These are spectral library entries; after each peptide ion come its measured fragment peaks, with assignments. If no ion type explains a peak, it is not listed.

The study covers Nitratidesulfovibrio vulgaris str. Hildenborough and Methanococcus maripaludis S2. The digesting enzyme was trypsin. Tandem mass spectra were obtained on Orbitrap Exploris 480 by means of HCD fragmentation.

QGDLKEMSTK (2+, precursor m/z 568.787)
101.071	35	a(1)+
104.053	12	imm M
129.102	226	y(1)-H2O+
130.087	68	y(1)-NH3+
147.113	134	y(1)+
168.077	17	b(2)-H2O+
169.062	17	b(2)-NH3+
173.056	15	internal GD
186.088	21	b(2)+
230.151	20	y(2)-H2O+
248.161	66	y(2)+
263.139	30	b(5)-NH3++
283.104	29	b(3)-H2O+
284.086	20	b(3)-NH3+
301.115	44	b(3)+
335.193	58	y(3)+
362.189	29	y(6)++
396.188	14	b(4)-H2O+
414.201	14	b(4)+
418.732	90	y(7)++
466.234	81	y(4)+
476.244	34	y(8)++
504.756	52	y(9)++
524.287	16	b(5)-H2O+
525.267	16	b(5)-NH3+
559.780	650	precursor-H2O++
560.275	999	precursor-NH3++
577.264	34	y(5)-H2O+
595.277	150	y(5)+
654.310	56	b(6)-NH3+
705.368	15	y(6)-H2O+
723.372	117	y(6)+
784.363	18	b(7)-H2O+
785.355	35	b(7)-NH3+
802.376	13	b(7)+
836.456	59	y(7)+
871.394	14	b(8)-H2O+
872.379	16	b(8)-NH3+
951.484	59	y(8)+
972.456	20	b(9)-H2O+
990.465	22	b(9)+
1008.505	65	y(9)+
Certainty: high

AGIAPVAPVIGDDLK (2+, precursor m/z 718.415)
129.103	185	y(1)-H2O+
141.103	64	internal AP-CO
143.118	46	internal GI-CO
147.113	66	y(1)+
169.098	99	internal AP
169.134	341	internal PV-CO
171.114	49	internal GI
197.129	348	internal PV
214.155	93	a(3)+
242.151	735	b(3)+
260.197	108	y(2)+
268.166	372	internal APV
285.193	163	a(4)+
310.214	41	internal PVI
313.188	212	b(4)+
339.203	126	internal GIAP
428.743	51	y(8)++
509.314	46	b(6)+
547.274	177	y(5)+
562.324	242	y(11)++
577.374	65	internal PVAPVI
597.843	63	y(12)++
660.359	181	y(6)+
759.428	51	y(7)+
856.480	885	y(8)+
927.518	556	y(9)+
1026.587	154	y(10)+
1123.639	999	y(11)+
1194.675	96	y(12)+
1195.676	97	y(12)+ 13C
Certainty: high